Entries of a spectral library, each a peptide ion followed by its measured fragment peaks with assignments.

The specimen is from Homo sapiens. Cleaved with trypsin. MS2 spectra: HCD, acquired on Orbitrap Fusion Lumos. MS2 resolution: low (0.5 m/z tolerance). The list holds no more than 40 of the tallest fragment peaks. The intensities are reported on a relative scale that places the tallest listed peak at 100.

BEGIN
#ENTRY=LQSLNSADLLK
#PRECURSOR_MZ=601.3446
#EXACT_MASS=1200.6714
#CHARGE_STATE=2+
peak	Ion m/z	norm. int. (%)	assignment
1	120.2	7.9
2	129.1	6.9	y1-18
3	131.1	31.0
4	147.1	9.7	y1
5	197.2	8.3
6	199.2	9.4
7	201.1	7.6
8	225.2	19.0	b2-17
9	227.2	7.8
10	233.2	12.1
11	242.2	38.6	b2 or y2-18
12	261.2	10.8
13	284.2	6.9
14	311.2	8.6	b3-18
15	312.2	7.6
16	329.2	9.5	b3
17	356.2	7.0	y3-17
18	373.1	13.2
19	393.8	11.4
20	424.3	6.9	b4-18
21	465.3	7.2
22	488.3	9.0	y4
23	493.2	12.2
24	500.6	9.9
25	501.4	14.2
26	536.0	23.6	y10-18(2+)
27	551.6	8.6
28	564.3	7.3
29	565.5	7.0
30	592.5	6.8	prec-18(2+)
31	646.4	11.2	y6
32	760.4	23.1	y7
33	841.5	7.3
34	873.5	14.5	y8
35	940.6	9.0
36	942.5	7.0
37	960.6	100.0	y9
38	961.5	33.1	y9 iso1
39	1071.6	15.5	y10-17
40	1072.6	8.6	y10-17 iso1
END
Reliability: near certain